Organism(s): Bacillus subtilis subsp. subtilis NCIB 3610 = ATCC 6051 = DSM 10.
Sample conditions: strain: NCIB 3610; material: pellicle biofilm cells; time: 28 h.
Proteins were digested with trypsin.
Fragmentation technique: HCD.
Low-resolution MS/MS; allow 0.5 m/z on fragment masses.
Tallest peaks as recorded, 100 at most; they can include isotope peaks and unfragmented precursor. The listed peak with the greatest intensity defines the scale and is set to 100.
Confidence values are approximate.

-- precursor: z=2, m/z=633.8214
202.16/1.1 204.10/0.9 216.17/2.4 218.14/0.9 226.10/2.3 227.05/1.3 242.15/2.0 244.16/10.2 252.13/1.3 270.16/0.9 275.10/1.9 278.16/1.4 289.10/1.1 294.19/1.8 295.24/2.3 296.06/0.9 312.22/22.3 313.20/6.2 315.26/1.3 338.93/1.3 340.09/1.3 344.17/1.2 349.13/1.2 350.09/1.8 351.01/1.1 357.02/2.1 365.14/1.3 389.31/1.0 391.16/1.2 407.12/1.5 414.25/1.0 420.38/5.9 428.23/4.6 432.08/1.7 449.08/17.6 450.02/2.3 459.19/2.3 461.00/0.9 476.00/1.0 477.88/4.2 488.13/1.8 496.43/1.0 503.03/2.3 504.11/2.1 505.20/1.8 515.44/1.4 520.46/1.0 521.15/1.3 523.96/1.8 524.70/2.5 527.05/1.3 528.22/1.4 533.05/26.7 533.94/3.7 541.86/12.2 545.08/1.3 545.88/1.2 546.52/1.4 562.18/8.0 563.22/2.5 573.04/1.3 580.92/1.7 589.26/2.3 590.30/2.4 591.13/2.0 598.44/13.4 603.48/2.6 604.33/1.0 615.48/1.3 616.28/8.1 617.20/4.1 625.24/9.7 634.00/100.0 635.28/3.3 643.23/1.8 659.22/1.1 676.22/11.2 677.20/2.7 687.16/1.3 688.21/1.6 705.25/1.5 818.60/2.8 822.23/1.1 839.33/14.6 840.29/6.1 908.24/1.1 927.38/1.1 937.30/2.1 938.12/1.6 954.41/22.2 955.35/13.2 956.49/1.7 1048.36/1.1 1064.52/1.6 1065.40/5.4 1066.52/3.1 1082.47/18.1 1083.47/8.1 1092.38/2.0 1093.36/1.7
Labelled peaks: 312.22 (y2 +HR), 449.08 (y3 +H), 562.18 (y4 +L), 676.22 (y5 +N), 839.33 (y6 +Y), 420.38 (y6^2), 954.41 (y7 +D), 477.88 (y7^2), 1082.47 (y8 +Q), 541.86 (y8^2), 598.44 (y9^2 +L), 428.23 (b4), 705.25 (b6 +YN), 1092.38 (b9 +LHH), 294.19 (y2-18), 1065.40 (y8-17), 589.26 (y9-18^2), 687.16 (b6-18), 688.21 (b6-17), 450.02 (y3 M+1), 677.20 (y5 M+1), 840.29 (y6 M+1), 1066.52 (y8-17 M+1), 1083.47 (y8 M+1), 1093.36 (b9 M+1)
Assignment: ALQDYNLHHR (confident)
Mods: none; Molecular formula: C55H83N19O16; Error: +1.4 ppm; Bonds covered: 9 of 9; Protein's organism: Bacillus subtilis; Observed mass: 1265.628 Da